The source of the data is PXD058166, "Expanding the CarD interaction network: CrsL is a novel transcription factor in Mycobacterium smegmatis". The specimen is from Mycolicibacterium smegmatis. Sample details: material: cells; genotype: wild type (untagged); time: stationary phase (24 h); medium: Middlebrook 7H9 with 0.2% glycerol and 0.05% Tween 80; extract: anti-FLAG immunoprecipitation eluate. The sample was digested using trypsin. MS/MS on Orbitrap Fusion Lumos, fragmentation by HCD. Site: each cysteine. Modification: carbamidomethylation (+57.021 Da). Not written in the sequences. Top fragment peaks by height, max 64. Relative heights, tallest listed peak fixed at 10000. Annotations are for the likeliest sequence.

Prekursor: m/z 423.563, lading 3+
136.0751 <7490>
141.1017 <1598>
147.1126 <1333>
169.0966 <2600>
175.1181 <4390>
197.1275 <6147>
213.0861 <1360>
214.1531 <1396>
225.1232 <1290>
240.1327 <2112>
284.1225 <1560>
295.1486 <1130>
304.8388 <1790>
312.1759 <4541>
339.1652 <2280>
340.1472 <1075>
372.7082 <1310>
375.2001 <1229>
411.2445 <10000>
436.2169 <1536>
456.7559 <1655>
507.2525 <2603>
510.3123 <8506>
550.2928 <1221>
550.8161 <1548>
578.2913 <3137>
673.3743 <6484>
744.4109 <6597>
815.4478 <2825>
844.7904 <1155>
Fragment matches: 175.1181 [y1 +R], 312.1759 [y2 +H], 411.2445 [y3 +V], 510.3123 [y4 +V], 673.3743 [y5 +Y], 744.4109 [y6 +A], 372.7082 [y6^2], 815.4478 [y7 +A], 456.7559 [y8^2 +P], 304.8388 [y8^3], 295.1486 [y2-NH3], 225.1232 [b2-NH3], 339.1652 [b3-H2O], 340.1472 [b3-NH3], 436.2169 [b4-H2O], 507.2525 [b5-H2O], 578.2913 [b6-H2O], 214.1531 [a2], 141.1017 [internal PA-CO], 169.0966 [internal PA], 213.0861 [internal DP], 240.1327 [internal PAA], 284.1225 [internal DPA], 136.0751 [imm(Y)]
Call: QLDPAAYVVHR (firm, 99%)
Modifications: none
Calculated monoisotopic mass: 1267.6673 Da
Bond coverage: 8 of 10
Source protein: Conserved alanine rich transmembrane protein (MSMEI_2695, I7FK78)
Organism: Mycolicibacterium smegmatis
Neutral mass: 1267.667 Da
Order taken from the database: Q1-D3